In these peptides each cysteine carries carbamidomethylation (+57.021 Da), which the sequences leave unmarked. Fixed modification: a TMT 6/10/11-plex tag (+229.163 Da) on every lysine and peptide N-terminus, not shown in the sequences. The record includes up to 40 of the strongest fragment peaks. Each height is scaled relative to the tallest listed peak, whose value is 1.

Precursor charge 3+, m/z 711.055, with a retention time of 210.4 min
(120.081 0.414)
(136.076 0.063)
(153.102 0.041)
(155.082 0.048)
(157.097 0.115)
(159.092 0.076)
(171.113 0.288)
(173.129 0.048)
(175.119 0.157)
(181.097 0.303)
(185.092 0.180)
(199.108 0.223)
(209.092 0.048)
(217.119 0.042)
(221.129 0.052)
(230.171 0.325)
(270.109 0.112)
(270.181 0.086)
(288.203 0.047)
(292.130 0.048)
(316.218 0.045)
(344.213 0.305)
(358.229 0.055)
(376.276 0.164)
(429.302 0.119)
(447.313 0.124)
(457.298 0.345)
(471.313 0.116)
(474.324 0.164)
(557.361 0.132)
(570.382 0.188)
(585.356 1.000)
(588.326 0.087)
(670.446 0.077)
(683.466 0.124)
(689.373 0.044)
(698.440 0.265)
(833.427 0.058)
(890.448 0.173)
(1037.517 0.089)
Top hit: NLQIPTPTFGGSTGGWLR
Posterior probability: 99%
Alternatives: none in contention
Elemental formula: C94[13C]4H152N25[15N]O27; Theoretical neutral mass: 2130.1425 Da; Cleavages seen: 11 of 17; Protein: Photosystem I reaction center subunit II (psaD, Q4G369); Neutral mass: 2130.143 Da; Order not fixed by the main ion series: P5-T8, G11-S12, G14-W16
Ion assignments: {"585.356": "b3", "120.081": "immonium F", "457.298": "b2", "230.171": "intact tag", "344.213": "b1", "181.097": "internal-PT-H2O", "171.113": "internal-PT-CO", "698.440": "b4", "199.108": "internal-PT", "890.448": "y9", "175.119": "y1", "557.361": "a3", "429.302": "a2", "1037.517": "y10", "588.326": "y5", "670.446": "a4", "159.092": "immonium W", "833.427": "y8", "288.203": "y2", "316.218": "a1", "689.373": "y6"}

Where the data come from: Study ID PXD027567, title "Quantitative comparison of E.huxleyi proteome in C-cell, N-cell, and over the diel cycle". Organism of origin: Emiliania huxleyi. The proteins were cleaved with trypsin. Acquisition: HCD on Q Exactive HF.